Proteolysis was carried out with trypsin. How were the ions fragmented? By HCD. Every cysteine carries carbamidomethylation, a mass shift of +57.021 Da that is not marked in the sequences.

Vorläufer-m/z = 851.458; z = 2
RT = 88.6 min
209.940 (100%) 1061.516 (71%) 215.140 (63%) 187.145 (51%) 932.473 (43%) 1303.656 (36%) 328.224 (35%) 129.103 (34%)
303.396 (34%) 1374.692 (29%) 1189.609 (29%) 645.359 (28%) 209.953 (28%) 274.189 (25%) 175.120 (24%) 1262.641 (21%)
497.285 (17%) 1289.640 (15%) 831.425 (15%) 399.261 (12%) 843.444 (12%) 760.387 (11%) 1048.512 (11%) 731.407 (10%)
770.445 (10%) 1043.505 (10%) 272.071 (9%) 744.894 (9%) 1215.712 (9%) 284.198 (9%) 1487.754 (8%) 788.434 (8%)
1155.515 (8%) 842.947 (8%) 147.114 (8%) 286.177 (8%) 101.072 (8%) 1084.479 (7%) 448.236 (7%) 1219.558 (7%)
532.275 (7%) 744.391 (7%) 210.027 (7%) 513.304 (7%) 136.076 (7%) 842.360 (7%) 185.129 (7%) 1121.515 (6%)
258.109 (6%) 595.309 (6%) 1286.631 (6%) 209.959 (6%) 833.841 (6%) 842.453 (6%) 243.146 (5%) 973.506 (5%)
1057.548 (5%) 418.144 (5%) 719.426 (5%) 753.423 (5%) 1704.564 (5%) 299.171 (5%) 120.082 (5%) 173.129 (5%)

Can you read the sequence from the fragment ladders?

Precursor record: m/z 851.458 | charge 2+ | neutral mass 1700.901 Da.

y series, read from the C-terminus, starting from water plus a proton (19.018):
y1 175.120: +156.102 = R
y2 274.189: +99.069 = V
y4 532.275: +258.086 = a gap consistent with E + E
y5 645.359: +113.084 = L/I
y6 760.387: +115.028 = D
y7 831.425: +71.038 = A
y8 932.473: +101.048 = T
y9 1061.516: +129.043 = E
y10 1189.609: +128.093 = K
y11 1303.656: +114.047 = N
y12 1374.692: +71.036 = A
MH+ minus the last y ion: 327.22 = an unresolved gap

Start at 1.007 (a proton) and follow the b series from the N-terminus:
b2 215.140: +214.133 = a mass that would fit L/I + T
b3 328.224: +113.084 = L/I
b4 399.261: +71.037 = A
b5 513.304: +114.043 = N
b7 770.445: +257.141 = a mass that would fit E + K, or R + T
b? 1057.548: +287.103 = an unresolved gap

Combined: <gap 214.133>LANKETADL<gap 258.086>VR. These steps give only the mass of each gap. Any L could be I.

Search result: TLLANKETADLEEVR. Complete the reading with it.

The gap of 214.133 is TL, calculated 214.132.
The gap of 258.086 is EE, calculated 258.085.
Peptide mass: 1700.894 Da (calculated).

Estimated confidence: 0.99
Marked peaks:
y1	175.120
y2	274.189
y4	532.275
y5	645.359
y6	760.387
y7	831.425
y8	932.473
y9	1061.516
y10	1189.609
y10 2+	595.309
y11	1303.656
y12	1374.692
y13 2+	744.391
b2	215.140
b3	328.224
b4	399.261
b5	513.304
b7	770.445
b10	1057.548
y9-H2O	1043.505
y11-NH3	1286.631
b7-NH3	753.423
a2	187.145
precursor-H2O 2+	842.453
precursor-NH3 2+	842.947
internal LA	185.129
internal NK	243.146
internal LAN	299.171
y13 2+ M+1	744.894
precursor-NH3 2+ M+1	843.444